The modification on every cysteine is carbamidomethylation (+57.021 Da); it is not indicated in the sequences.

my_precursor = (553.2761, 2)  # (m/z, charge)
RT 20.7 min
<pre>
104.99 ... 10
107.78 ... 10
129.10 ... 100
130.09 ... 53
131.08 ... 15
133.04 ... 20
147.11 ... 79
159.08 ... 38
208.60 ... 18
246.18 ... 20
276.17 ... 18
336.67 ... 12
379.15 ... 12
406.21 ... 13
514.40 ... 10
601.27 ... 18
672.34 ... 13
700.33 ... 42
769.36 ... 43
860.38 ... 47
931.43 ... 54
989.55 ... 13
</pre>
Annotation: y_1 +K (147.11) | y_2 +V (246.18) | y_3 +C (406.21) | b_2 +AS (159.08) | b_6 (601.27) | b_7 +V (700.33) | b_8 +C (860.38) | y_1-18 (129.10) | y_1-17 (130.09) | a_2 (131.08) | a_7 (672.34) | C(cam) immonium (133.04)
Peptide matches:
  ASGNRDVCVK, probability 0.99
Modified residues: only the fixed ones; Elemental formula: C43H76N16O16S; Calculated monoisotopic mass: 1104.5346 Da; Mass error: +2.8 ppm; Matched intensity: 70%; Bonds covered: 5 of 9; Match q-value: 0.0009; From protein: DnaJ homolog subfamily C member 13 (DNAJC13, O75165); Protein positions: 324-333; Organism: Homo sapiens; Neutral mass: 1104.538 Da; Order not shown by the fragments: A1-S2, G3-D6

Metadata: The analysed material came from Homo sapiens. Experimental condition: run type: fraction series; material: kidney cortex biopsy, pooled; fraction: gel slice 04. The digesting enzyme was trypsin. Source instrument: Q Exactive HF.